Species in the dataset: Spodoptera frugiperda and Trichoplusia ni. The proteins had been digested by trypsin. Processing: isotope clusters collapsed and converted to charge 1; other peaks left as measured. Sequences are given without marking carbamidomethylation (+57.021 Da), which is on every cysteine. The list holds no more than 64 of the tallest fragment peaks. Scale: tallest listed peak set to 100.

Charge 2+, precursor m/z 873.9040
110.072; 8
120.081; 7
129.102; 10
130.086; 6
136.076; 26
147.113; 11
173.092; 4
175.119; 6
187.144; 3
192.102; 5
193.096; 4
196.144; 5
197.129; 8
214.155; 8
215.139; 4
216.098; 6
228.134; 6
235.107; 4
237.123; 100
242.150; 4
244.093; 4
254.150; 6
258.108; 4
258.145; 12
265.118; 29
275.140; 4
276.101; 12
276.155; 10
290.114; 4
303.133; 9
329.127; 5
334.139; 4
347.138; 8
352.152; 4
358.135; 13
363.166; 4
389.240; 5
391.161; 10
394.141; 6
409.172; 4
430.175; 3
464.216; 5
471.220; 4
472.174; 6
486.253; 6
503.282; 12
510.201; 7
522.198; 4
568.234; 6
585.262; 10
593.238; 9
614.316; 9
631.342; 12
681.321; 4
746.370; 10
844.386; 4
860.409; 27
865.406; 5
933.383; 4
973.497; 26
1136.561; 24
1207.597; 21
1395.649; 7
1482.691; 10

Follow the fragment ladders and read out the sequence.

The precursor has m/z 873.9040 and charge 2+, which gives a neutral mass of 1745.793 Da.

The y series goes from the C-terminus, and its starting value is water plus a proton (19.018):
y1 147.113: +128.095 = K
y2 276.155: +129.042 = E
y3 389.240: +113.085 = L/I
y4 503.282: +114.042 = N
y5 631.342: +128.060 = Q
y6 746.370: +115.028 = D
y7 860.409: +114.039 = N
y8 973.497: +113.088 = L/I
y9 1136.561: +163.064 = Y
y10 1207.597: +71.036 = A
y12 1395.649: +188.052 = a gap that may be G + M (this step gives no order)
y13 1482.691: +87.042 = S
From the last y ion to the whole peptide (MH+): 264.11 = a gap that may be T + Y (this step gives no order)

The b ladder begins at 1.007 (a proton) and is read from the N-terminus:
b2 265.118: +264.111 = a gap that may be T + Y (this step gives no order)
b3 352.152: +87.034 = S
b4 409.172: +57.020 = G

From b 409.172, y 1207.597 and the neutral mass: 131.04 = M

These steps get as far as (264.111 Da)SGMAYLNDQNLEK, leaving the gaps open. L stands for leucine or isoleucine, which have the same mass.

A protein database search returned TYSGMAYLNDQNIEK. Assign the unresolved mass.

TY accounts for the 264.111 gap (calc. 264.111).
Whole peptide: calculated 1745.793 Da, measured 1745.793.

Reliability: 99%
Assignments: a2 = 237.123; b2 = 265.118; y7 = 860.409; y8 = 973.497; imm. Y = 136.076; y9 = 1136.561; y10 = 1207.597; internal NDQ = 358.135; y4 = 503.282; internal SGM = 276.101; y2-H2O = 258.145; y5 = 631.342; y1 = 147.113; y6 = 746.370; y2 = 276.155; b4-H2O = 391.161; y13 = 1482.691; y1-H2O = 129.102; b6-H2O = 593.238; y5-NH3 = 614.316; internal SGMA = 347.138; y12 = 1395.649; internal DQ-CO = 216.098; y1-NH3 = 130.086; y4-NH3 = 486.253; internal LN = 228.134; y3 = 389.240; internal DQ = 244.093; b4 = 409.172; internal AY = 235.107; internal LNDQ = 471.220; b3-H2O = 334.139; b3 = 352.152; b5-H2O = 522.198